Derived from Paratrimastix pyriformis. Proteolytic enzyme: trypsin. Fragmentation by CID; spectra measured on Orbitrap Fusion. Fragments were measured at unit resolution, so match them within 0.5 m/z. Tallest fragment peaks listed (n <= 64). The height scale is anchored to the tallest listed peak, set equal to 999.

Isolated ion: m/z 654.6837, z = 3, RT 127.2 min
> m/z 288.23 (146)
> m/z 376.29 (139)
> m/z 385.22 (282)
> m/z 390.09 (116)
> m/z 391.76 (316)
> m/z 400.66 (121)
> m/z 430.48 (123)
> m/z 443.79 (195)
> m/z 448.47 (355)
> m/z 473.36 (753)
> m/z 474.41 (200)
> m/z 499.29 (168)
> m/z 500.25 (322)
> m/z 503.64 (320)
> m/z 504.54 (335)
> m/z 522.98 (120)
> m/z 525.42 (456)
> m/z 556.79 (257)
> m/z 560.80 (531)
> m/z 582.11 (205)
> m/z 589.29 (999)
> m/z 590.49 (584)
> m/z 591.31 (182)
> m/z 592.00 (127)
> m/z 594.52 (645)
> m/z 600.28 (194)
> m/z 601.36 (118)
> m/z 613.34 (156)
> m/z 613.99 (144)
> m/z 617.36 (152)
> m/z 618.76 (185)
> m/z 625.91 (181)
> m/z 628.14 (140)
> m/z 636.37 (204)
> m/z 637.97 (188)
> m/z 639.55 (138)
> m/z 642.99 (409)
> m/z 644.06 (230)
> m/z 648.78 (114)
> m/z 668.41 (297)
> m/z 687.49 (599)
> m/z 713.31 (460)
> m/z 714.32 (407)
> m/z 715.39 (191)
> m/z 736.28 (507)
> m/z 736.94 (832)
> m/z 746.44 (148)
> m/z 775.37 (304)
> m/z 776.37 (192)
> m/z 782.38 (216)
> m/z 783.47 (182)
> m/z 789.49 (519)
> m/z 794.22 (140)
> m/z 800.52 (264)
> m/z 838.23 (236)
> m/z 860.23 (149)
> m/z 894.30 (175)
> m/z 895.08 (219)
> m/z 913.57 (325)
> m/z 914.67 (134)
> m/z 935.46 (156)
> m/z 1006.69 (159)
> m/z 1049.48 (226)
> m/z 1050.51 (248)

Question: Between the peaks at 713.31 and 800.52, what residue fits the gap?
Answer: For a gap of 87.21, the match is serine (S), with residue mass 87.03.

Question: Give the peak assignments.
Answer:
288.23 → y2+
525.42 → y9++
589.29 → y5+
594.52 → b9++
600.28 → b4+
642.99 → b10-H2O++
648.78 → parent-H2O+++
687.49 → b11++
713.31 → b5+
736.28 → b12++
746.44 → y13++
775.37 → y7+
776.37 → y7+ isotope
782.38 → b6-H2O+ or y14++
800.52 → b6+
838.23 → b14++
913.57 → b7+
914.67 → b7+ isotope
935.46 → y8+
1049.48 → y9+

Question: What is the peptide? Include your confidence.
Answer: [TMT6plex]-IGAEISINC[Carbamidomethyl]DAPGFLR - near certain

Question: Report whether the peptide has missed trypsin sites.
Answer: There are none.

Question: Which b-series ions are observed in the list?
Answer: b4, b5, b6, b7, b9, b11, b12 and b14.

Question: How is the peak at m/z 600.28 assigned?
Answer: m/z 600.28 corresponds to b4+, i.e. the first 4 residues (IGAE), charge 1+.

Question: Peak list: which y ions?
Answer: y2, y5, y7, y8, y9 and y13.